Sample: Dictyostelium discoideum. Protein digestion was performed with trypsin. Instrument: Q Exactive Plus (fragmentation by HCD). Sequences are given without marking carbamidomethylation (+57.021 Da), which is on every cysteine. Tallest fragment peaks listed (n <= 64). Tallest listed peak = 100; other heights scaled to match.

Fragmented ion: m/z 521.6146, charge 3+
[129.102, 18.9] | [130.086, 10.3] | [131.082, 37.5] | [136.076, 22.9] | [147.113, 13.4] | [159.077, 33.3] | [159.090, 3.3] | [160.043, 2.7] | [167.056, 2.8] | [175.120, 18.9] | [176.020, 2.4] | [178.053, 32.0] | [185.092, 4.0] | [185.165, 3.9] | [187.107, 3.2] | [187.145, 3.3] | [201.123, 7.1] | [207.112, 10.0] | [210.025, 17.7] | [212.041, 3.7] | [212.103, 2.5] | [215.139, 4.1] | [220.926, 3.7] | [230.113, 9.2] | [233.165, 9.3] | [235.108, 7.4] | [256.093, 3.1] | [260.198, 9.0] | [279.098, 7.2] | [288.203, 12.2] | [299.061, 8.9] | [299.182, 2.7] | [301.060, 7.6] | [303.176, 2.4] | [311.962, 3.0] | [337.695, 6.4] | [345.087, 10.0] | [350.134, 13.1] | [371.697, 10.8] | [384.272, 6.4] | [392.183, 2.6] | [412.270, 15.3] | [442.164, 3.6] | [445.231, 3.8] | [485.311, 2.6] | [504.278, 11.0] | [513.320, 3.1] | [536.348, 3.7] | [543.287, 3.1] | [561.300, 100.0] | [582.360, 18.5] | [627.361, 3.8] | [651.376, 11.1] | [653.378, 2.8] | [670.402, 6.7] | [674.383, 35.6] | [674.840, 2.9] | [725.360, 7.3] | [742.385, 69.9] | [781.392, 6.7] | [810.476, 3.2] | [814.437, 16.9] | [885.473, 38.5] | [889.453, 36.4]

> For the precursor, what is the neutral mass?
Using (m/z − 1.00728) × 3, the mass is 1561.822 Da.

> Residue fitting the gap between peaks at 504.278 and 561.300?
Spacing 57.022 -> glycine (G), residue mass 57.021.

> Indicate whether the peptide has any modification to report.
No modifications to list.

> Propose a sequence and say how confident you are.
  RAAITNDFIGSELR (99%)

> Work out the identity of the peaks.
175.120 = y1, 187.145 = IT-CO internal, 215.139 = IT internal, 288.203 = y2, 299.182 = b3, 337.695 = y6^2, 371.697 = b7^2, 384.272 = a4, 412.270 = b4, 445.231 = b8^2, 504.278 = y4, 513.320 = b5, 543.287 = y5-H2O, 561.300 = y5, 627.361 = b6, 674.383 = y6, 725.360 = b7-NH3, 742.385 = b7, 889.453 = b8

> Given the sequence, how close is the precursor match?
m/z calculated: 521.6144. Resulting error: +0.5 ppm.